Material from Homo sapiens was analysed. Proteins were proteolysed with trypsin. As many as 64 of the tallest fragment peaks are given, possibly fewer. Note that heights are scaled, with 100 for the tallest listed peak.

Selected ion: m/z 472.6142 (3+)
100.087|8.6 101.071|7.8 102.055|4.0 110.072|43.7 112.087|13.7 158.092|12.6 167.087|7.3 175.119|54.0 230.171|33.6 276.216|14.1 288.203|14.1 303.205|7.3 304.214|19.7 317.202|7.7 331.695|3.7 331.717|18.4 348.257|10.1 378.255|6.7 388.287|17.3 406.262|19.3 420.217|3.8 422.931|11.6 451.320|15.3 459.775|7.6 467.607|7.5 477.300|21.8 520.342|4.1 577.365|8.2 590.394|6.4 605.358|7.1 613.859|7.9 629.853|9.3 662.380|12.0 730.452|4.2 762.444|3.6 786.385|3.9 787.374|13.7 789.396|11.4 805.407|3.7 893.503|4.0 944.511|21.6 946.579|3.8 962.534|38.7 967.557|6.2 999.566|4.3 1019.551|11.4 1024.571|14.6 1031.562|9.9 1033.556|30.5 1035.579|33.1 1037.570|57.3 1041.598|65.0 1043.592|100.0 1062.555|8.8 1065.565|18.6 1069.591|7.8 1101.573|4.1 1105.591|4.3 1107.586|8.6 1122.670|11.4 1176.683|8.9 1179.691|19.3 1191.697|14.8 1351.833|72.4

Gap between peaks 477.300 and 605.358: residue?
The gap amounts to 128.058; the matching residue is glutamine (Q) at residue mass 128.059.

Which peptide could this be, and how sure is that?
[TMTpro]-TAQGM[Oxidation]K[TMTpro]R (confidence 99%)

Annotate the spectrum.
101.071  imm. Q
112.087  imm. R-NH3
158.092  y1-NH3
175.119  y1
304.214  y2 2+
406.262  b1
477.300  b2
577.365  a3
590.394  y2-NH3
605.358  b3
662.380  b4
946.579  y6-CH4SO

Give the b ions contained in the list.
b1, b2, b3 and b4.

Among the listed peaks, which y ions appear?
y1 and y2.

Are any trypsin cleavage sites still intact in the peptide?
The number of missed sites is 1: after K6.